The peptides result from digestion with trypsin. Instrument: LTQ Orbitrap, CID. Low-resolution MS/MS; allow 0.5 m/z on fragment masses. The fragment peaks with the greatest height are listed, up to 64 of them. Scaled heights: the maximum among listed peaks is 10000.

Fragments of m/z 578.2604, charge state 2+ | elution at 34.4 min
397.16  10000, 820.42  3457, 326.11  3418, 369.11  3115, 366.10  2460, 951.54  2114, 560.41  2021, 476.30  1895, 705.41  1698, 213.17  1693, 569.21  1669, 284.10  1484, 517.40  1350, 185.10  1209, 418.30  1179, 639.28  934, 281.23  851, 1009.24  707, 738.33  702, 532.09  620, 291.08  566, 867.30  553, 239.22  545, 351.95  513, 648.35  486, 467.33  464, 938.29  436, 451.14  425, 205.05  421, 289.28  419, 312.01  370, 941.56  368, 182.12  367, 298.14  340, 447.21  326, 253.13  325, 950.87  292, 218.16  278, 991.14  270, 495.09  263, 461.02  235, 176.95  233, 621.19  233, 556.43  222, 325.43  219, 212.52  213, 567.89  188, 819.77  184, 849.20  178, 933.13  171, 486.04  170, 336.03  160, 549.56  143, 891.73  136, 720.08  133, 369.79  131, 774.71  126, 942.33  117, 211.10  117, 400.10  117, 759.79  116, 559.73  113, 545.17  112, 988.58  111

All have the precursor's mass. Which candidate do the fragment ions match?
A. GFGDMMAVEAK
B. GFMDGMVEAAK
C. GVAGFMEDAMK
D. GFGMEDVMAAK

Choose B, GFMDGMVEAAK. Number of matched b and y ions: 11 for A, 18 for B, 2 for C and 10 for D.

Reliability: confident, 99%
Fragment ions: {"218.16": "y2", "289.28": "y3", "418.30": "y4", "517.40": "y5", "648.35": "y6", "705.41": "y7", "820.42": "y8", "951.54": "y9", "476.30": "y9^2", "205.05": "b2", "451.14": "b4", "639.28": "b6", "738.33": "b7", "867.30": "b8", "938.29": "b9", "621.19": "b6-H2O", "569.21": "p-H2O^2"}